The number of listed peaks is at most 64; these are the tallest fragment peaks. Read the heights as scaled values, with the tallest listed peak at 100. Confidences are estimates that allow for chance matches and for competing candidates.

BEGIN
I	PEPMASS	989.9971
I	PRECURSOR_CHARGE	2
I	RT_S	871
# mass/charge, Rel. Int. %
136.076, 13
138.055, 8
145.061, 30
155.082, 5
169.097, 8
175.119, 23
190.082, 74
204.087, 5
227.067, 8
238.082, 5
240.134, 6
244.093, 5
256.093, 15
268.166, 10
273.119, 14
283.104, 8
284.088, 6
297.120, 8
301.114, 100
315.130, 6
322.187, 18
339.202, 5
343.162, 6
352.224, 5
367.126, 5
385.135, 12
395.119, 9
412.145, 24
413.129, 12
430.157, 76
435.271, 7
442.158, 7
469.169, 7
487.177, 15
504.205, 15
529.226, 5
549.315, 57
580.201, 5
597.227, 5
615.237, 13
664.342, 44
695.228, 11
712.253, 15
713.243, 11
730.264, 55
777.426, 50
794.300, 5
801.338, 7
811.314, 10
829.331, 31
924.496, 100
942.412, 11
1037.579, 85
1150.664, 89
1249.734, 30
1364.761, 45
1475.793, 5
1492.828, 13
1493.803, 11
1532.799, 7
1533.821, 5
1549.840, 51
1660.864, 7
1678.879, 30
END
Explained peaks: {"175.119": "y1 +R", "322.187": "y2 +F", "435.271": "y3 +I", "549.315": "y4 +N", "664.342": "y5 +D", "777.426": "y6 +I", "924.496": "y7 +F", "1037.579": "y8 +L", "1150.664": "y9 +L", "1249.734": "y10 +V", "1364.761": "y11 +D", "1492.828": "y12 +Q", "1549.840": "y13 +G", "1678.879": "y14 +E", "301.114": "b2 +(+57.02)-DQ", "430.157": "b3 +E", "487.177": "b4 +G", "615.237": "b5 +Q", "730.264": "b6 +D", "829.331": "b7 +V", "942.412": "b8 +L", "1475.793": "y12-17", "1532.799": "y13-17", "1660.864": "y14-18", "283.104": "b2-18", "284.088": "b2-17", "412.145": "b3-18", "413.129": "b3-17", "469.169": "b4-18", "597.227": "b5-18", "712.253": "b6-18", "713.243": "b6-17", "145.061": "a1", "273.119": "a2", "801.338": "a7", "244.093": "int. QD", "297.120": "int. QEG-18", "315.130": "int. QEG", "343.162": "int. QDV"}
Rank 1: (+57.02)-DQEGQDVLLFIDNIFR (50%); alternatively D(+57.02)QEGQDVLLFIDNIFR (15%)
Same sequence; the site is what is uncertain.
Precursor neutral mass: 1977.980 Da

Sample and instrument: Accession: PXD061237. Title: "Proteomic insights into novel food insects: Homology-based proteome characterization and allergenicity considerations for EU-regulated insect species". Six edible insect species were profiled by nanoflow LC-MS/MS to build homology-based protein databases and detect allergens. The design compares species rather than treatments. Sample conditions: material: dried whole insect powder. Digestion: trypsin. Acquisition instrument: Q Exactive HF.